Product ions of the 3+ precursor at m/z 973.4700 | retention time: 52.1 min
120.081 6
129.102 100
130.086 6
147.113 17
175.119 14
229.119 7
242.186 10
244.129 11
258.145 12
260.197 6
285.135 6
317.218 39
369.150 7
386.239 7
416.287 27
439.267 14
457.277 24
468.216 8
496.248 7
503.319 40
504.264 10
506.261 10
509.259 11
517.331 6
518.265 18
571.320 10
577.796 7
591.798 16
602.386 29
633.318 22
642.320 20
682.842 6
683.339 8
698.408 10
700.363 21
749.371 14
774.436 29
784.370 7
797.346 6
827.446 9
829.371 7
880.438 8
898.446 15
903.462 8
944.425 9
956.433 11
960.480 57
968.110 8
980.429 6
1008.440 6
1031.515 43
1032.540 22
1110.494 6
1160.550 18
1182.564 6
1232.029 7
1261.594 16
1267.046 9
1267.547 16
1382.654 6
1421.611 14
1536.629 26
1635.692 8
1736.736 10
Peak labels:
| m/z | ion |
|---|---|
| 129.102 | y1-18 |
| 503.319 | y5 |
| 317.218 | y3 |
| 774.436 | y8 |
| 602.386 | y6 |
| 416.287 | y4 |
| 457.277 | b5 |
| 633.318 | b12-18^2+ |
| 700.363 | b7 |
| 642.320 | b12^2+ |
| 518.265 | b10^2+ |
| 147.113 | y1 |
| 591.798 | b11^2+ |
| 439.267 | b5-18 |
| 749.371 | b14^2+ |
| 258.145 | b3 |
| 509.259 | b10-18^2+ |
| 244.129 | int SVG |
| 242.186 | y2-18 |
| 571.320 | b6 |
| 944.425 | b17^2+ |
| 683.339 | b7-17 |
| 386.239 | b4 |
| 130.086 | y1-17 |
| 120.081 | imm. F |
| 260.197 | y2 |
| 285.135 | int HF |
Possible sequences:
1. SGLKANEPTHFTVDC[Carbamidomethyl]TEAGEGDVSVGIK	high, 99%
Calculated monoisotopic mass: 2917.3764 Da
Neutral mass: 2917.388 Da
Order taken from the database: S1-L3, P8-H10, V13-D14, C15-E17, A18-E20, G21-D22

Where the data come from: The origin of the sample is Homo sapiens. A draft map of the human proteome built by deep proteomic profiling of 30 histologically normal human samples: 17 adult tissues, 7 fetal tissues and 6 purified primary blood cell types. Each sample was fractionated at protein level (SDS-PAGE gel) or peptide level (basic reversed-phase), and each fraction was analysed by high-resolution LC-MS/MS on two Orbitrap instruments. Sample details: clinical group: histologically normal; time: fetal; material: liver; extract: basic reversed-phase peptide fractionation; method: basic reversed-phase fractionation, LTQ Orbitrap Elite; fraction: 30. Protein cleavage by trypsin. Dissociation method: HCD.